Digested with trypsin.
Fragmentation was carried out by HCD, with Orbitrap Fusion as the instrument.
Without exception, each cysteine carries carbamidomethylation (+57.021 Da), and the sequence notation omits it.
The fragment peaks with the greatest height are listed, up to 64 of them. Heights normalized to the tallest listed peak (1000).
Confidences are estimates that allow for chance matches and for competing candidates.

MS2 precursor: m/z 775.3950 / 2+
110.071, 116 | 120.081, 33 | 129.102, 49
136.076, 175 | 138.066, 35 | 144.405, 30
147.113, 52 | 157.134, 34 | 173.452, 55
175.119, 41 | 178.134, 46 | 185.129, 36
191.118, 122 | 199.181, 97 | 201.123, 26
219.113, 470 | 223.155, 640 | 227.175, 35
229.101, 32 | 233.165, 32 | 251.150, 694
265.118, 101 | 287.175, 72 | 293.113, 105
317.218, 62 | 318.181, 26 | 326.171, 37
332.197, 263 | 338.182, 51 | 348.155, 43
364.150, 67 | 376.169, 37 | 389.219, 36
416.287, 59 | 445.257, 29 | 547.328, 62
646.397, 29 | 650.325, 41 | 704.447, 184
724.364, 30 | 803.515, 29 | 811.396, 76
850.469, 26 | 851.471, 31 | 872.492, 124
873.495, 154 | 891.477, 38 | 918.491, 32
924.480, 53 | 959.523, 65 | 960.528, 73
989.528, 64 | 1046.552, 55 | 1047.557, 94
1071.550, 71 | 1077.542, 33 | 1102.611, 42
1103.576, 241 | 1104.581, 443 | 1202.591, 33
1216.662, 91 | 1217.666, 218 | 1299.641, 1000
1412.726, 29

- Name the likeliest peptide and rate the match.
  HLPMFLSGLSEYR
Certainty: 99%
Competing matches: -

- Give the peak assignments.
  110.071 [Imm-H] | 120.081 [Imm-F] | 136.076 [Imm-Y] | 175.119 [y1] | 201.123 [internal LS] | 223.155 [a2] | 229.101 [internal PM] | 251.150 [b2] | 265.118 [internal EY-CO] | 293.113 [internal EY] | 338.182 [y2] | 376.169 [internal PMF] | 650.325 [y11²⁺] | 724.364 [y6] | 811.396 [y7] | 924.480 [y8] | 1071.550 [y9] | 1202.591 [y10] | 1299.641 [y11] | 1412.726 [y12]
Apparently also in the isolation window: FAIIGSSPEVMVGLK [z=2] - 147.113 [y1] | 219.113 [b2] | 317.218 [y3] | 332.197 [b3] | 416.287 [y4] | 547.328 [y5] | 646.397 [y6] | 872.492 [y8] | 959.523 [y9] | 1046.552 [y10] | 1103.576 [y11] | 1216.662 [y12]